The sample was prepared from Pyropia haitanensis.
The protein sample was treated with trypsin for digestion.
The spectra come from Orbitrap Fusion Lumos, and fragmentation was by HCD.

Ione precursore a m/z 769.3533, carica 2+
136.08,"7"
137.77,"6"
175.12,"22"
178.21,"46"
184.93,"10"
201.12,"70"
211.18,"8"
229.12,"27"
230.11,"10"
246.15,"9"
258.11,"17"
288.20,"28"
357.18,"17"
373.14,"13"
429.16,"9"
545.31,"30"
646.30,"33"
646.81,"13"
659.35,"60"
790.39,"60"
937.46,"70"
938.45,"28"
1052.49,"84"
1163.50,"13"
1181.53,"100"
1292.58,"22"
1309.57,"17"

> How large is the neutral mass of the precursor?
Neutral mass: 1536.692 Da; formula: (m/z − 1.00728) × 2.

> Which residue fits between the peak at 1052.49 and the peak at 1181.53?
Between the peaks lies a gap of 129.04, matching glutamate (E), for which the residue mass is 129.04.

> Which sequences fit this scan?
DLQEDFMNGAEIR
Certainty: confident
Alternatives: n/a

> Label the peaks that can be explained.
y1 (175.12); y2 (288.20); y5 (545.31); y6 (659.35); y7 (790.39); y8 (937.46); y9 (1052.49); y10 (1181.53); y11 (1309.57); b2 (229.12); b3 (357.18); y10-H2O (1163.50); y11-NH3 (1292.58); y11-H2O++ (646.30); a2 (201.12); QE-CO internal (230.11); QE internal (258.11); QED internal (373.14)